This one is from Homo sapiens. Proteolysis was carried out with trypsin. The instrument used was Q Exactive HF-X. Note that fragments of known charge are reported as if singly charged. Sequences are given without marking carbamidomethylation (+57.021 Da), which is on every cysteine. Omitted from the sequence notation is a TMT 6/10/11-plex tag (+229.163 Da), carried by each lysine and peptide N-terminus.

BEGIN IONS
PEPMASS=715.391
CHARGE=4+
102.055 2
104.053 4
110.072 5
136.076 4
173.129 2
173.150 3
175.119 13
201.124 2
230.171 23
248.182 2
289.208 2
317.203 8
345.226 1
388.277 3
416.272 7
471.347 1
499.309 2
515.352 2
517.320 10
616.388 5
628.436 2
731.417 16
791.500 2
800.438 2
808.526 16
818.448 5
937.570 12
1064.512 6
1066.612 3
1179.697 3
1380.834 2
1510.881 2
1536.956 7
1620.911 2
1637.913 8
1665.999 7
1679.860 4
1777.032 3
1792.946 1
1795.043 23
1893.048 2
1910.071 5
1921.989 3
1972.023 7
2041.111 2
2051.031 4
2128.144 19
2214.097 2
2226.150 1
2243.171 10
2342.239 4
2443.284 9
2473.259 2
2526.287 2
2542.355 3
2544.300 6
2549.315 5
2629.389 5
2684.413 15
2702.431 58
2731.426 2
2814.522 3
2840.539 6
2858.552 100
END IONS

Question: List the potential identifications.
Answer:
1. SVTVDSMDEEKIEEYLKR (99%)

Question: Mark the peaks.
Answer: Imm-E = 102.055, Imm-M = 104.053, Imm-Y = 136.076, internal VT-CO = 173.129, y1 = 175.119, internal VT = 201.124, intact tag = 230.171, a1 = 289.208, b1 = 317.203, a2 = 388.277, b2 = 416.272, internal KI = 471.347, b3-H2O = 499.309, y2-NH3 = 515.352, b3 = 517.320, b4 = 616.388, y3-NH3 = 628.436, b5 = 731.417, y4-NH3 = 791.500, b6-H2O = 800.438, y4 = 808.526, b6 = 818.448, y5 = 937.570, b8 = 1064.512, y6 = 1066.612, y7 = 1179.697, y8 = 1536.956, y9 = 1665.999, b11 = 1679.860, y10-H2O = 1777.032, b12 = 1792.946, y10 = 1795.043, y11-NH3 = 1893.048, y11 = 1910.071, b13 = 1921.989, y12 = 2041.111, b14 = 2051.031, y13 = 2128.144, b15 = 2214.097, y14-NH3 = 2226.150, y14 = 2243.171, y15 = 2342.239, y16 = 2443.284, y17 = 2542.355, precursor = 2858.552

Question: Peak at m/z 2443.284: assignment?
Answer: The peak at m/z 2443.284 comes from y16, that is, the last 16 residues (TVDSMDEEKIEEYLKR), charge 1+.

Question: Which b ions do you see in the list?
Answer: b1, b2, b3, b4, b5, b6, b8, b11, b12, b13, b14 and b15.